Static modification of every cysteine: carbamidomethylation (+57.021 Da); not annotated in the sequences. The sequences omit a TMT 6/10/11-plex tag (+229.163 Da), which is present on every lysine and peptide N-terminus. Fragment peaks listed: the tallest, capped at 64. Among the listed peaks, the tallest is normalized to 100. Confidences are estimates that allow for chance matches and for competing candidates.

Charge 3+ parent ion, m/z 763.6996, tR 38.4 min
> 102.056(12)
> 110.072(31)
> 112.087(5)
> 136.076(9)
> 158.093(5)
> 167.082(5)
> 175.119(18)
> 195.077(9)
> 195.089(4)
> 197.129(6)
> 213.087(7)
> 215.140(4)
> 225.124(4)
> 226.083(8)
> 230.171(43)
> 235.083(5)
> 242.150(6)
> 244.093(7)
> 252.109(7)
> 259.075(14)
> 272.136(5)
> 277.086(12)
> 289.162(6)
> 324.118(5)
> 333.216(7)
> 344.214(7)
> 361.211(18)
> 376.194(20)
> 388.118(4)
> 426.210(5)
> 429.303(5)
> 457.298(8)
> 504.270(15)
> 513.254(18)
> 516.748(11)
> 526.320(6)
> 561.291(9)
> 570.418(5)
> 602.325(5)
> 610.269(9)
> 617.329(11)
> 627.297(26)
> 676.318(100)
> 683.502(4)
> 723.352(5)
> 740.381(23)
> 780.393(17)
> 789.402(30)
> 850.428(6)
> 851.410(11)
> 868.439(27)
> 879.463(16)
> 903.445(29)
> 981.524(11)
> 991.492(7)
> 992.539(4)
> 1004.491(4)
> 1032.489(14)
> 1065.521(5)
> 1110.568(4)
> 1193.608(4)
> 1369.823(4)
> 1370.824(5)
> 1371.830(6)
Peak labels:
175.119 y1 +R
289.162 y2 +N
376.194 y3 +S
513.254 y4 +H
627.297 y5 +N
740.381 y6 +L
868.439 y7 +Q
981.524 y8 +I
1110.568 y9 +E
361.211 b1 +M
504.270 b2 +E(+14.02)
561.291 b3 +G
676.318 b4 +D
789.402 b5 +L
903.445 b6 +N
1032.489 b7 +E
158.093 y1-NH3
272.136 y2-NH3
610.269 y5-NH3
723.352 y6-NH3
850.428 y7-H2O
851.410 y7-NH3
426.210 y7-NH3++
1193.608 y10-CH4SO
333.216 a1
1004.491 a7
226.083 int NE-H2O
242.150 int IQ
244.093 int NE
252.109 int NH
259.075 int EM(+15.99)-H2O
277.086 int EM(+15.99)
102.056 imm E
110.072 imm H
112.087 imm R-NH3
230.171 intact tag
Ranking:
#1 ME(+14.02)GDLNEM(+15.99)EIQLNHSNR (probable)
Elemental formula: C90[13C]4H154N27[15N]O34S2; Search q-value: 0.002

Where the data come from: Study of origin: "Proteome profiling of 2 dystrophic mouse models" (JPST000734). Sample: Mus musculus. The sample: strain: C57BL/6 background; material: tibialis anterior muscle; health: mixed: healthy and Duchenne muscular dystrophy models; time: 16 weeks of age; multiplexed genotypes: wild type, mdx, mdx52 (3 mice each); fraction: IEF fraction 64. Digestion of the proteins employed trypsin. Peptides were fragmented with HCD and the spectra were recorded on Q Exactive.